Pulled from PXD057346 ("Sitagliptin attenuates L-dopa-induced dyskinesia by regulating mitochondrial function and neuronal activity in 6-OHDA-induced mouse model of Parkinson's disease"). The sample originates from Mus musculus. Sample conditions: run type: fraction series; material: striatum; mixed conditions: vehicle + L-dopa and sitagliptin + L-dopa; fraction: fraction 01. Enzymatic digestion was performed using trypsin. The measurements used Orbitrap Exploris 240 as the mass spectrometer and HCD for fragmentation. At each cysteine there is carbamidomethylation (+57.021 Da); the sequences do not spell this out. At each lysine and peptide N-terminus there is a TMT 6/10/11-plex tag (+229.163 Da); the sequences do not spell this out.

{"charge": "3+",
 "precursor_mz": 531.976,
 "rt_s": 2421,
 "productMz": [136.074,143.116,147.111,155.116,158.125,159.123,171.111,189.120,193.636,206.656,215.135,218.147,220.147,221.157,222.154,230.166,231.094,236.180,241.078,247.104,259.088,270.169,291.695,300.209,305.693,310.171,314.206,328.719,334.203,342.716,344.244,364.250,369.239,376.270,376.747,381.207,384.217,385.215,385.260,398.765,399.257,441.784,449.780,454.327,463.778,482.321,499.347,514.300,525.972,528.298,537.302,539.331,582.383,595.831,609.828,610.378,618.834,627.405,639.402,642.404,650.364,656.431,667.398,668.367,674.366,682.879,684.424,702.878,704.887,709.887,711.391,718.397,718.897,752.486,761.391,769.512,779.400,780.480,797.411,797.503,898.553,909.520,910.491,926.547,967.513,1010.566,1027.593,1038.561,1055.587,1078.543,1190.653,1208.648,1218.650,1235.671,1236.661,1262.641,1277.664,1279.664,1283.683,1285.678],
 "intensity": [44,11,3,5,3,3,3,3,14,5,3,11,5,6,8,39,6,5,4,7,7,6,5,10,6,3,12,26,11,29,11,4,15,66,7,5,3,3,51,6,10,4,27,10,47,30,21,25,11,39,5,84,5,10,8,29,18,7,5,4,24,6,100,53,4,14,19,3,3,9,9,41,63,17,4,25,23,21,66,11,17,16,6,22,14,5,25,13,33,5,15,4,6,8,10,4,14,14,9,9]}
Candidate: RIQGIEEYK (99%)
Modified residues: only the fixed ones; Formula: C66[13C]8H122N16[15N]2O20; Calculated monoisotopic mass: 1592.9292 Da; Intensity explained: 66%; Cleavages seen: 8 of 8; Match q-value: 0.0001; Organism: Mus musculus; Observed mass: 1592.906 Da
Assignments: y1 = 376.270, y2 = 539.331, y2++ = 270.169, y3 = 668.367, y4 = 797.411, y5 = 910.491, y6 = 967.513, y8 = 1208.648, b1++ = 193.636, b2 = 499.347, b3 = 627.405, b3++ = 314.206, b4 = 684.424, b4++ = 342.716, b5 = 797.503, b5++ = 399.257, b6 = 926.547, b6++ = 463.778, b7 = 1055.587, b7++ = 528.298, b8 = 1218.650, b8++ = 609.828, y3-H2O = 650.364, y4-H2O = 779.400, y7-NH3 = 1078.543, y8-H2O = 1190.653, y8-H2O++ = 595.831, b2-NH3 = 482.321, b3-NH3 = 610.378, b3-NH3++ = 305.693, b4-NH3 = 667.398, b4-NH3++ = 334.203, b5-NH3 = 780.480, b6-NH3 = 909.520, b7-NH3 = 1038.561, a4 = 656.431, a5 = 769.512, a6 = 898.553, a7 = 1027.593, prec-H2O+++ = 525.972, internal GI-CO = 143.116, internal GI = 171.111, internal EE-CO = 231.094, internal EE-H2O = 241.078, internal EE = 259.088, immonium Y = 136.074, cleaved tag = 230.166